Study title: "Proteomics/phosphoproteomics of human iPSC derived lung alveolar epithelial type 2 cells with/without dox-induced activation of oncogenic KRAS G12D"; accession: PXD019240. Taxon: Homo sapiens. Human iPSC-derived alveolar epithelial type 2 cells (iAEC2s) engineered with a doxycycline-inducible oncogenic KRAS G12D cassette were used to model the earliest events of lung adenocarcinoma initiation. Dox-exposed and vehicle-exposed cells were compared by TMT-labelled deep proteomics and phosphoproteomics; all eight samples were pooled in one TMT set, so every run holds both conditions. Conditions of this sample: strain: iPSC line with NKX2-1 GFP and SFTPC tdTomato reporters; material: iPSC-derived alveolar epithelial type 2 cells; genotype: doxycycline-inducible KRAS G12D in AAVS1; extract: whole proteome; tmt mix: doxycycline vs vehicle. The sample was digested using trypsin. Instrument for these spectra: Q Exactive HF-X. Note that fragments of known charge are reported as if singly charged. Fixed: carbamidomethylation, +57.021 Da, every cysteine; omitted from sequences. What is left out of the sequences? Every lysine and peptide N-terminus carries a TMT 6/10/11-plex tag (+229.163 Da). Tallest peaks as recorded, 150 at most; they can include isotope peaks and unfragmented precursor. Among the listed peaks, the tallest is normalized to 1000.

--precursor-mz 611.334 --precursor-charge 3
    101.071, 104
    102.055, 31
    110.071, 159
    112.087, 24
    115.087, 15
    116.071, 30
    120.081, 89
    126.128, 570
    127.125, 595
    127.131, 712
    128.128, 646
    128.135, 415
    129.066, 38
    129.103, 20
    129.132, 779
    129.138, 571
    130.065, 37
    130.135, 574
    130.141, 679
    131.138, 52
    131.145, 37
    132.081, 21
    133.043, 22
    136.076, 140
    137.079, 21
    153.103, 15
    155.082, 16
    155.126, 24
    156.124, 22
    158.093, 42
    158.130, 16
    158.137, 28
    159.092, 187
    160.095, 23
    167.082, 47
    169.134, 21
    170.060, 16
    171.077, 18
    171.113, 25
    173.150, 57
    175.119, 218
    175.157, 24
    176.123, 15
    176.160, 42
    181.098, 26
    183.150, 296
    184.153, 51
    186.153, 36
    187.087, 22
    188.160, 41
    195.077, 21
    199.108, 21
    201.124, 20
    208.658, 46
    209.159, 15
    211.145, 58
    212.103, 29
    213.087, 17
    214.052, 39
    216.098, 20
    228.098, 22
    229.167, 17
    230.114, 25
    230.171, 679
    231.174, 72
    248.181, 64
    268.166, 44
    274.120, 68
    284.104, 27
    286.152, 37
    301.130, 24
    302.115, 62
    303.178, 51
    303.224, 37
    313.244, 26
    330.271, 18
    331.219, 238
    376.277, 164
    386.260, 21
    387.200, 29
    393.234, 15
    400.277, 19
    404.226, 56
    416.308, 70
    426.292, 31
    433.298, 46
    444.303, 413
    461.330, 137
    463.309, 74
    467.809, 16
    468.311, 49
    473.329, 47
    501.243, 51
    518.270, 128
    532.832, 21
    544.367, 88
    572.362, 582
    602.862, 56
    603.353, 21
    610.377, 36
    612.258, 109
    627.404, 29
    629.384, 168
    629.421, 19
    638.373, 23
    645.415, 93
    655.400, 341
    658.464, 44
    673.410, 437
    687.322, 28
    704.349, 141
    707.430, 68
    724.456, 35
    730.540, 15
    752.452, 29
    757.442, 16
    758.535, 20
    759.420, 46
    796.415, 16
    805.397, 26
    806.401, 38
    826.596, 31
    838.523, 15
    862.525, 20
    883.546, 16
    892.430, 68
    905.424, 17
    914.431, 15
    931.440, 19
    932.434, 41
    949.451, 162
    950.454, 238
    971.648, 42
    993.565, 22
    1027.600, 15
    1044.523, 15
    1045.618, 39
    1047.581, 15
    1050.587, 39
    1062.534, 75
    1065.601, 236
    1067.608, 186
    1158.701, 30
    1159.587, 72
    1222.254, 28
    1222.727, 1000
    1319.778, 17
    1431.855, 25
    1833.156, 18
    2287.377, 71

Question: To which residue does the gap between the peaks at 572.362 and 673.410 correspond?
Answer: Peak-to-peak difference 101.048; matches threonine (T), residue mass 101.048.

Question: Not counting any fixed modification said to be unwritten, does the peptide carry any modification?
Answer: Modifications to report: none.

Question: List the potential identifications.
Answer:
  TIQTPIGSTWNTQR (confidence 99%)

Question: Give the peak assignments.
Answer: y1 (175.12), y2 (303.18), y3 (404.23), y4 (518.27), y5 (704.35), y6 (805.40), y7 (892.43), y8 (949.45), y9 (1062.53), y10 (1159.59), b1 (331.22), b2 (444.30), b3 (572.36), b4 (673.41), b6 (883.55), b8 (1027.60), y1-NH3 (158.09), y2-NH3 (286.15), y3-NH3 (387.20), y4-NH3 (501.24), y5-NH3 (687.32), y8-H2O (931.44), y9-H2O (1044.52), b2-H2O (426.29), b4-H2O (655.40), b5-H2O (752.45), a1 (303.22), a2 (416.31), a3 (544.37), a4 (645.42), int. PIG (268.17), imm. Q (101.07), imm. R-NH3 (112.09), imm. W (159.09), cleaved tag (230.17), reporter ion (126.13), reporter ion (127.13), reporter ion (127.13), reporter ion (128.13), reporter ion (128.14), reporter ion (129.13), reporter ion (129.14), reporter ion (130.14), reporter ion (130.14), reporter ion (131.14), reporter ion (131.15), imm. W+i (160.10), y1+i (176.12), cleaved tag+i (231.17)

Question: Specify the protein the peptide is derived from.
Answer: U3 small nucleolar RNA-associated protein 14 homolog A (UTP14A, Q9BVJ6), residues 698 to 711 (other genes whose proteins hold it: 1).

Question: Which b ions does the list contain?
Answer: b1, b2, b3, b4, b6 and b8.